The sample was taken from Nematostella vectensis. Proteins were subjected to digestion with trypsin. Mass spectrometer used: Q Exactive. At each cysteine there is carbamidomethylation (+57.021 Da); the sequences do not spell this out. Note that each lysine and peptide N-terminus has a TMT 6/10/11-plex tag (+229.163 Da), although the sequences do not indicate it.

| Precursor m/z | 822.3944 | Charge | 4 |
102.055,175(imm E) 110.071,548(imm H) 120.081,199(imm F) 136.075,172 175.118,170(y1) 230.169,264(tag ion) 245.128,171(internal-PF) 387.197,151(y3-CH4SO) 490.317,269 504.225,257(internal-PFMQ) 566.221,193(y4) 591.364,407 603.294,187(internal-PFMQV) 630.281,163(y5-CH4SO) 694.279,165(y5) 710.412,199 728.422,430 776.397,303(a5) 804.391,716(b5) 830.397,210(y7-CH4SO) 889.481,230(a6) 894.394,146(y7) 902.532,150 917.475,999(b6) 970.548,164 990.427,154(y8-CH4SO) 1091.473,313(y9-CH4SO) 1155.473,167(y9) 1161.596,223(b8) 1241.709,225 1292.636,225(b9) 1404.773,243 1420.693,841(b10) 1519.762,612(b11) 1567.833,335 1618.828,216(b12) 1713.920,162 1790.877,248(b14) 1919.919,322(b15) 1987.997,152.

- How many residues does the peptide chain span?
  Number of residues: 26.

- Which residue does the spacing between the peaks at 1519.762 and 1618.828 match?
  It works out to 99.066, which fits valine (V) (residue mass 99.068).

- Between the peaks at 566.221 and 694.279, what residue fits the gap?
  The spacing of 128.058 matches glutamine (Q), whose residue mass is 128.059.

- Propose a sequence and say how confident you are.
  GHENHIPFMQVVGDELVTCSLQDEM[+15.9949]R - firm, 99%

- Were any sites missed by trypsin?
  Missed sites: 0.

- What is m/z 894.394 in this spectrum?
  m/z 894.394 represents y7, namely the last 7 residues (SLQDEMR), charge 1+.

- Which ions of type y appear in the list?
  y1, y4, y5, y7 and y9.